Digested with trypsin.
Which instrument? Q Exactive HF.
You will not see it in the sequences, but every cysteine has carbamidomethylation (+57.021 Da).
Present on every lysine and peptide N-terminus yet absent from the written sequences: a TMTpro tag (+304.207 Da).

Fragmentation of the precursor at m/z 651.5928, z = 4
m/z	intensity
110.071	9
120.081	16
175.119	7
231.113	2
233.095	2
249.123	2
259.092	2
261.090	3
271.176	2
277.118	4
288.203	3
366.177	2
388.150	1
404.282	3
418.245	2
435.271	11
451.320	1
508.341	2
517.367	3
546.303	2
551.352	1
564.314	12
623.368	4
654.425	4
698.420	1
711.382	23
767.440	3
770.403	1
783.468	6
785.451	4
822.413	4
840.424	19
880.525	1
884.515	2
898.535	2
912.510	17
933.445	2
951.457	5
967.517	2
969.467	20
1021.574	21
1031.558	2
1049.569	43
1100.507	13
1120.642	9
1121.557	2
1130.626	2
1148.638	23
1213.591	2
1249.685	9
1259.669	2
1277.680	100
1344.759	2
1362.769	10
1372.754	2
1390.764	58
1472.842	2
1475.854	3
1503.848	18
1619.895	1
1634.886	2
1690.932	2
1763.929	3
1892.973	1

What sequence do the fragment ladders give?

A neutral mass of 2602.342 Da follows from the precursor at m/z 651.5928 with charge 4+.

y-ion ladder, read starting at the C-terminus, from H2O plus a proton (19.018):
y1 175.119: +156.101 = R
y2 288.203: +113.084 = L/I
y3 435.271: +147.068 = F
y4 564.314: +129.043 = E
y5 711.382: +147.068 = F
y6 840.424: +129.042 = E
y7 969.467: +129.043 = E
y8 1100.507: +131.040 = M
y9 1213.591: +113.084 = L/I
Subtract the last y ion from the whole peptide (MH+): 1389.76 = residues left unassigned

b series (read from the N-terminus; start 1.007, a proton):
b1 404.282: +403.275 = V with the terminal +304.21
b2 517.367: +113.085 = L/I
b3 654.425: +137.058 = H
b4 783.468: +129.043 = E
b5 912.510: +129.042 = E
b6 1049.569: +137.059 = H
b7 1148.638: +99.069 = V
b8 1277.680: +129.042 = E
b9 1390.764: +113.084 = L/I
b10 1503.848: +113.084 = L/I
b11 1634.886: +131.038 = M
b12 1763.929: +129.043 = E
b13 1892.973: +129.044 = E

The peptide VLHEEHVELLMEEFEFLR is the match, with a theoretical mass of 2602.343 Da. The ladders do not distinguish L from I.

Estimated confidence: 99%
Fragment assignments: 110.071: H immonium | 120.081: F immonium | 175.119: y1 | 233.095: int ME-CO | 249.123: int EF-CO | 259.092: int EE | 261.090: int ME | 271.176: y2-NH3 | 277.118: int EF | 288.203: y2 | 366.177: int EHV | 404.282: b1 | 418.245: y3-NH3 | 435.271: y3 | 517.367: b2 | 546.303: y4-H2O | 564.314: y4 | 654.425: b3 | 711.382: y5 | 783.468: b4 | 822.413: y6-H2O | 840.424: y6 | 884.515: a5 | 912.510: b5 | 951.457: y7-H2O | 969.467: y7 | 1021.574: a6 | 1031.558: b6-H2O | 1049.569: b6 | 1100.507: y8 | 1120.642: a7 | 1130.626: b7-H2O | 1148.638: b7 | 1213.591: y9 | 1249.685: a8 | 1259.669: b8-H2O | 1277.680: b8 | 1362.769: a9 | 1372.754: b9-H2O | 1390.764: b9 | 1475.854: a10 | 1503.848: b10 | 1634.886: b11 | 1763.929: b12 | 1892.973: b13